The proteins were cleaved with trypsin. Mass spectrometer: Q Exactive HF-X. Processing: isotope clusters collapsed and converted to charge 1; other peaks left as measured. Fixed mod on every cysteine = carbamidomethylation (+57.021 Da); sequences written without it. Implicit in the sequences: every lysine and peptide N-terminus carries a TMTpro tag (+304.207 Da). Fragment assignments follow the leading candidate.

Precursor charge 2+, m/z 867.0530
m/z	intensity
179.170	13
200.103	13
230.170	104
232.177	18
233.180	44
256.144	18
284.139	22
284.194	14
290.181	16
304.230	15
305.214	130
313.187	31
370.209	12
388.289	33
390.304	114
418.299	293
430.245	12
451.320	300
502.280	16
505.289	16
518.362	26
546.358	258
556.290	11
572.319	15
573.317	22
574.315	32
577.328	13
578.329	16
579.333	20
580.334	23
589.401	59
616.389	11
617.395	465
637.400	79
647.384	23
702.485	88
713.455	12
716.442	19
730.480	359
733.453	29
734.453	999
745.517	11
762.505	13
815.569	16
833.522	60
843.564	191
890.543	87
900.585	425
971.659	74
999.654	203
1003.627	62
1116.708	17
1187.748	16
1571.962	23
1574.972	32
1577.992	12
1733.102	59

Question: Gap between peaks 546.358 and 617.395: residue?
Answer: The difference is 71.037, which corresponds to alanine (A), residue mass 71.037.

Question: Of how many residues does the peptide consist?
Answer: 10 residues in total.

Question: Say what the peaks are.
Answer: [(451.320, "y1"), (637.400, "y2"), (734.453, "y3"), (833.522, "y4"), (890.543, "y5"), (1003.627, "y6"), (1116.708, "y7"), (1187.748, "y8"), (418.299, "b1"), (546.358, "b2"), (617.395, "b3"), (730.480, "b4"), (843.564, "b5"), (900.585, "b6"), (999.654, "b7"), (716.442, "y3-H2O"), (713.455, "b4-NH3"), (390.304, "a1"), (518.362, "a2"), (589.401, "a3"), (702.485, "a4"), (815.569, "a5"), (971.659, "a7"), (1733.102, "p"), (200.103, "internal QA"), (256.144, "internal PW-CO"), (284.139, "internal PW"), (313.187, "internal QAI"), (305.214, "whole tag")]

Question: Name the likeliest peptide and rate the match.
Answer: LQAILGVPWK (99%)

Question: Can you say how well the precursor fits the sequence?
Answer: That is an error of +1.0 ppm, since the calculated m/z is 867.0521.

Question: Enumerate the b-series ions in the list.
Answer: b1, b2, b3, b4, b5, b6 and b7.

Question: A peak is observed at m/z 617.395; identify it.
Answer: Peak at m/z 617.395, assigned b3: the first 3 residues (LQA), charge 1+.

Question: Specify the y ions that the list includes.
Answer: y1, y2, y3, y4, y5, y6, y7 and y8.